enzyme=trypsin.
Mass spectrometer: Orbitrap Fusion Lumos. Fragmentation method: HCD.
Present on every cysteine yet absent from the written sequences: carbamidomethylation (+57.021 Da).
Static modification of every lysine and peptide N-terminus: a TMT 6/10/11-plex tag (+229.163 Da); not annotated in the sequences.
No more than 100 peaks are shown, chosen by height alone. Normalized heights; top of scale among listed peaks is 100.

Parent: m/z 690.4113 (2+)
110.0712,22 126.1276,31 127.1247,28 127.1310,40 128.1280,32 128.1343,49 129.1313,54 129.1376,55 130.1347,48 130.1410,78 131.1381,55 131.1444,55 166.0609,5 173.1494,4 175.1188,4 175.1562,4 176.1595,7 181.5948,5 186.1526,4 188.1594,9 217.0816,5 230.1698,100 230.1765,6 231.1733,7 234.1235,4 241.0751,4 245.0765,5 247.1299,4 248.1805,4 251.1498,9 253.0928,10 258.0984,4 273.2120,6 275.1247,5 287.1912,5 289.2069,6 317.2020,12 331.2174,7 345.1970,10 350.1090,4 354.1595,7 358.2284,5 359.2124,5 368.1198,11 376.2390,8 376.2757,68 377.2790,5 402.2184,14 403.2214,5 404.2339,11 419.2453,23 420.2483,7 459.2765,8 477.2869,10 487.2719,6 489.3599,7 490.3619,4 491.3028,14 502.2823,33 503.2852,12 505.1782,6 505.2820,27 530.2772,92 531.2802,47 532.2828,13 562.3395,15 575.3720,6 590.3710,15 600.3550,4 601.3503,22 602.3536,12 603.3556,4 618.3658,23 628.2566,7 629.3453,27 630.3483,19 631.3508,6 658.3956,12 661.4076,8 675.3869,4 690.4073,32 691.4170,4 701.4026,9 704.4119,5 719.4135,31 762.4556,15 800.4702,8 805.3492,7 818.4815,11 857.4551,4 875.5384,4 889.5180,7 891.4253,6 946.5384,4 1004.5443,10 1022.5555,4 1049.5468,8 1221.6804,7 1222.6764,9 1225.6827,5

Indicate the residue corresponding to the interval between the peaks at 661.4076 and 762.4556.
The residue matching the gap of 101.0480 is threonine (T), residue mass 101.0477.

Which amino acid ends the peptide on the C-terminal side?
K = lysine.

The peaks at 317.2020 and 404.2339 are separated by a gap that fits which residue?
Difference 87.0319, in line with serine (S) (residue mass 87.0320).

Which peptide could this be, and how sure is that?
SSTITVADK (high, 99%)

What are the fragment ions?
mz,ion
376.2757,y1
491.3028,y2
562.3395,y3
661.4076,y4
762.4556,y5
875.5384,y6
317.2020,b1
404.2339,b2
505.2820,b3
618.3658,b4
719.4135,b5
818.4815,b6
889.5180,b7
1004.5443,b8
487.2719,b3-18
600.3550,b4-18
701.4026,b5-18
800.4702,b6-18
289.2069,a1
376.2390,a2
477.2869,a3
590.3710,a4
691.4170,a5
690.4073,prec^2
403.2214,int STIT
230.1698,tag ion
126.1276,tag reporter
127.1247,tag reporter
127.1310,tag reporter
128.1280,tag reporter
128.1343,tag reporter
129.1313,tag reporter
129.1376,tag reporter
130.1347,tag reporter
130.1410,tag reporter
131.1381,tag reporter
131.1444,tag reporter
231.1733,tag ion isotope
377.2790,y1 isotope

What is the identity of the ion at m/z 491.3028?
m/z 491.3028: y2, the last 2 residues (DK), charge 1+.

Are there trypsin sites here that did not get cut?
No, none.

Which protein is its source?
phosphoinositide 5-phosphatase (A0A4X1VWJ4), residues 187 to 195; the same sequence is also encoded elsewhere (other genes: 8).